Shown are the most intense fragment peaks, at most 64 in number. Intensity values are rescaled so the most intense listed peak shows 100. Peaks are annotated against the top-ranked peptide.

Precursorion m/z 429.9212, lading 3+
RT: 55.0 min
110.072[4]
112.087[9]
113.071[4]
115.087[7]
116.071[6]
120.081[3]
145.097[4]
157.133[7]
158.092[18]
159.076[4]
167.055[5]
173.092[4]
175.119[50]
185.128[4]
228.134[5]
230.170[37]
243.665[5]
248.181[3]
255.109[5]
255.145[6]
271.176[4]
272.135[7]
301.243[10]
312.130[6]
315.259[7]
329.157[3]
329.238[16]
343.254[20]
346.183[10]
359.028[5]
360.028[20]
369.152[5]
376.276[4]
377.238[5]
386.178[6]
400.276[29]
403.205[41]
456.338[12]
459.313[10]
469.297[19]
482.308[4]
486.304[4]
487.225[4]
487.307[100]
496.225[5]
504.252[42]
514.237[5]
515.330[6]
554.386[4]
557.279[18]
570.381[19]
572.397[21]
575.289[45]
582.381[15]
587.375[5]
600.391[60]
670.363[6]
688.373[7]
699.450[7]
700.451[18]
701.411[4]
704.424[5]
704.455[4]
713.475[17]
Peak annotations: Imm-R-NH3 112.087, int AT-CO 145.097, int LA-CO 157.133, y1-NH3+ 158.092, int AS 159.076, int AT 173.092, y1+ 175.119, int LA 185.128, intact tag 230.170, y2-NH3+ 272.135, a1+ 301.243, y3-NH3+ 329.157, b1+ 329.238, y3+ 346.183, y4-NH3+ 386.178, b2+ 400.276, y4+ 403.205, a3+ 459.313, b3-H2O+ 469.297, y5-NH3+ 487.225, b3+ 487.307, y5+ 504.252, y6-H2O+ 557.279, a4+ 572.397, y6+ 575.289, b4-H2O+ 582.381, b4+ 600.391, y7-H2O+ 670.363, y7+ 688.373, b5+ 713.475
Candidate: [TMT6plex]-VASILATGGNR
P(correct): 0.99
Modifications: a TMT 6/10/11-plex tag on the N-terminus | Theoretical neutral mass: 1286.7509 Da | Bond coverage: 9 of 10 | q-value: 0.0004 | Precursor neutral mass: 1286.742 Da | Stretches of unproven order: G9-N10

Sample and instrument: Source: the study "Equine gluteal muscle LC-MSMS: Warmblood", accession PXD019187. Organism(s): Equus caballus. Recorded for this sample: strain: Warmblood; material: gluteus medius muscle; mixed groups: myofibrillar myopathy and control horses in one TMT10 set; extract: RIPA buffer protein extract, tryptic peptides. Cleaved with trypsin. Run on Q Exactive HF.